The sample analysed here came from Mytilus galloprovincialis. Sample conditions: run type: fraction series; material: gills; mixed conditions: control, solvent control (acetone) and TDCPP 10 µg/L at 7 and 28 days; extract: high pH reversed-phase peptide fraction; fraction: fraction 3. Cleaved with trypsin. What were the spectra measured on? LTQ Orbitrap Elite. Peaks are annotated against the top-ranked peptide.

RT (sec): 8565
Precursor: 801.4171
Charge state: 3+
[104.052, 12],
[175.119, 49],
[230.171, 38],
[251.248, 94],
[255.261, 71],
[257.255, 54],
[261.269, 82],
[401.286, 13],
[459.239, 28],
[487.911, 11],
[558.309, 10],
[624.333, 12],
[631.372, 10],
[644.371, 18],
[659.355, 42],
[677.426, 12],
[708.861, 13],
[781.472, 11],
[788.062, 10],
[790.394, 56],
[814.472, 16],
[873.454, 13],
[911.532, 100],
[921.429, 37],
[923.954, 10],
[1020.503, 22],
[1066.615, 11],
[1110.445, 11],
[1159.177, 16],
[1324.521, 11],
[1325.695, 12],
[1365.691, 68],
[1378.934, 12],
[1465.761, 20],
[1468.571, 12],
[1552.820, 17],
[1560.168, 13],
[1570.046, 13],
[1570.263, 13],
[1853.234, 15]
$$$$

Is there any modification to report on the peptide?
Yes, record a TMT 6/10/11-plex tag on the N-terminus.

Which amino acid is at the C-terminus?
Arginine (R)

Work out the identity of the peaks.
104.052 M immonium
175.119 y1
230.171 intact tag
401.286 y3
459.239 b2
558.309 b3
644.371 y6
659.355 b4
790.394 b5
814.472 y8
911.532 y9
921.429 b6
1020.503 b7

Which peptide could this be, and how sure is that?
(tmt)-NDVTMMVGEERPGIGGELLR 99%

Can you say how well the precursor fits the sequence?
With a calculated m/z of 801.4172, the error comes to -0.1 ppm.